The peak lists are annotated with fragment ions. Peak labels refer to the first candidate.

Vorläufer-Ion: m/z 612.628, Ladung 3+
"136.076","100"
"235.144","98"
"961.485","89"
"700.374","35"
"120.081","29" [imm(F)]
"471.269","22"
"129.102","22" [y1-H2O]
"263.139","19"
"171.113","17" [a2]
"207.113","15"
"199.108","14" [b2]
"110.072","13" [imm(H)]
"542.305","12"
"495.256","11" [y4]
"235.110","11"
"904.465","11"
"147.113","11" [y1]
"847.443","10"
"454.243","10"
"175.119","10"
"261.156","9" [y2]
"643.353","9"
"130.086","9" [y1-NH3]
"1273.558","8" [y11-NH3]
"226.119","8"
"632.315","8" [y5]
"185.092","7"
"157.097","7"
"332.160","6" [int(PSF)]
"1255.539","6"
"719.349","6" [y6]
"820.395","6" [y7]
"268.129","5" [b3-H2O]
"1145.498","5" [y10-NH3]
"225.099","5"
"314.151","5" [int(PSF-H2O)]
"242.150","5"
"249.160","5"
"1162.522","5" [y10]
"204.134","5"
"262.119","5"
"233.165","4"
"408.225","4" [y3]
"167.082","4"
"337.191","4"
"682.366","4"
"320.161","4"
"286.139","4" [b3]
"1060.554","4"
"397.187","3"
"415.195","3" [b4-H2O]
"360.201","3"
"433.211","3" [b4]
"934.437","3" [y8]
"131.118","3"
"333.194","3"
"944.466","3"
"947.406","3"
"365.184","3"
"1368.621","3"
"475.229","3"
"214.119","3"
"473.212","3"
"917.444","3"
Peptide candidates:
  TPSFLQNNNTSHSFNK, confident, 99%
Modifications: none | Cleavages seen: 12 of 15 | Observed mass: 1834.862 Da

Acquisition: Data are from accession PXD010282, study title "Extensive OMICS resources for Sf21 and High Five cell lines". Species listed for the study: Spodoptera frugiperda and Trichoplusia ni. Conditions of this sample: strain: Sf21; material: cells; extract: tryptic peptides, high pH reversed-phase prefractionated; method: MaxQuant Andromeda peak list, HCD FTMS. Enzyme: trypsin. Processing: isotope clusters collapsed and converted to charge 1; other peaks left as measured.